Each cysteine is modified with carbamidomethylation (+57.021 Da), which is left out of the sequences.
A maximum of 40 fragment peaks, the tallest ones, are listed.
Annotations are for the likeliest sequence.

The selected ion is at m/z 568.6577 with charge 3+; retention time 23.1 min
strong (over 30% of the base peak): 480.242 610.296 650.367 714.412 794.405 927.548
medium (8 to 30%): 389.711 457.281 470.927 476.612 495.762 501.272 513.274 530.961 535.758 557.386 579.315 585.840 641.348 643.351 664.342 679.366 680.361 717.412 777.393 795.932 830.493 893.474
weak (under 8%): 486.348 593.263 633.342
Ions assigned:
- y12+++, 476.612
- y4, 486.348
- int(KEDK), 501.272
- y13+++, 530.961
- y5, 557.386
- y10++, 585.840
- y11-H2O++, 641.348
- y11++, 650.367
- y12++, 714.412
- y6, 717.412
- y13++, 795.932
- y7, 830.493
- y8, 927.548
First choice: LYKEDKPLCAVVIR
Conf.: 0.99
Modifications: only the fixed ones
Formula: C77H130N20O21S
Calculated monoisotopic mass: 1702.9440 Da
Mass error: +4.3 ppm
Share of listed intensity explained: 51%
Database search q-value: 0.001
Neutral mass: 1702.951 Da
Order not fixed by the main ion series: D5-K6, V11-R14

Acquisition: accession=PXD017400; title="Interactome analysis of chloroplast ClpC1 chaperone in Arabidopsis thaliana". Sample organism: Arabidopsis thaliana. Sample details: material: rosette leaf, StrepTactin affinity eluate. The proteins were cleaved with trypsin. The mass spectrometer used for acquisition was Q Exactive.